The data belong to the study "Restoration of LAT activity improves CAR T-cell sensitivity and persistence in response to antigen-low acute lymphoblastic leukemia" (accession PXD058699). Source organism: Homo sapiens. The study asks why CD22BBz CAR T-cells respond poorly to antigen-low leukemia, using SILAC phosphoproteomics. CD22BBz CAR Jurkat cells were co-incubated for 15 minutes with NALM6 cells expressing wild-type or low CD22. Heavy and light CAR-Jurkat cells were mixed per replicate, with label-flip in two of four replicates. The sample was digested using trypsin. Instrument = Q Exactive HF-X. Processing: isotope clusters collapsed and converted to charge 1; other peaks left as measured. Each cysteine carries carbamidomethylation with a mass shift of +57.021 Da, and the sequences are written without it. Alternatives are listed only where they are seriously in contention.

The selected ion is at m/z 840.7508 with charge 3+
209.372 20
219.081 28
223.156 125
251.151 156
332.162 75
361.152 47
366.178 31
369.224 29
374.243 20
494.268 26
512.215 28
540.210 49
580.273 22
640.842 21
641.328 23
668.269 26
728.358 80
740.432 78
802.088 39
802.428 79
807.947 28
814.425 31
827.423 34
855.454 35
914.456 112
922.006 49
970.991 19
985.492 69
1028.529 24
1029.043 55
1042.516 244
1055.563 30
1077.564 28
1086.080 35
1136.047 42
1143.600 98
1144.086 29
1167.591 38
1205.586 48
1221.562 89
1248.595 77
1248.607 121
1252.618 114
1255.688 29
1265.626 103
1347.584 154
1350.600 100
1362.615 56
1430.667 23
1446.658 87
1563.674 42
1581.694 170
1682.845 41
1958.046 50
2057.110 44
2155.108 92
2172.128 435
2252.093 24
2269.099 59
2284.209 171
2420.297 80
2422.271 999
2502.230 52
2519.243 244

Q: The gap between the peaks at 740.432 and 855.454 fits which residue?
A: The difference is 115.022, which corresponds to aspartate (D), residue mass 115.027.

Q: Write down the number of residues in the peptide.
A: 21 residues long.

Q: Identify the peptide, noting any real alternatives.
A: {"HLDVDLDR[Label:13C(6)]QS[Phospho]LSSIDK[Label:2H(4)]NPSER[Label:13C(6)]": "strong"}

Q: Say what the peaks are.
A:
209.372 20 ?
219.081 28 ?
223.156 125 a2
251.151 156 b2
332.162 75 ?
361.152 47 ?
366.178 31 b3
369.224 29 ?
374.243 20 ?
494.268 26 y4
512.215 28 ?
540.210 49 ?
580.273 22 b5
640.842 21 b11-H3PO4^2
641.328 23 ?
668.269 26 ?
728.358 80 ?
740.432 78 y6
802.088 39 ?
802.428 79 ?
807.947 28 y14-H3PO4^2
814.425 31 ?
827.423 34 ?
855.454 35 y7
914.456 112 y15^2
922.006 49 y16-H3PO4^2
970.991 19 y16^2
985.492 69 ?
1028.529 24 ?
1029.043 55 y18-H3PO4^2
1042.516 244 ?
1055.563 30 y9
1077.564 28 ?
1086.080 35 ?
1136.047 42 ?
1143.600 98 ?
1144.086 29 ?
1167.591 38 b10-H3PO4
1205.586 48 ?
1221.562 89 ?
1248.595 77 ?
1248.607 121 ?
1252.618 114 ?
1255.688 29 y11
1265.626 103 ?
1347.584 154 ?
1350.600 100 ?
1362.615 56 ?
1430.667 23 ?
1446.658 87 ?
1563.674 42 ?
1581.694 170 ?
1682.845 41 b15-H3PO4
1958.046 50 y17-H3PO4
2057.110 44 y18-H3PO4
2155.108 92 ?
2172.128 435 y19-H3PO4
2252.093 24 y19-H2O
2269.099 59 ?
2284.209 171 ?
2420.297 80 ?
2422.271 999 ?
2502.230 52 ?
2519.243 244 ?

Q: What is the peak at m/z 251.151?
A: The m/z 251.151 peak is b2, meaning the first 2 residues (HL), charge 1+.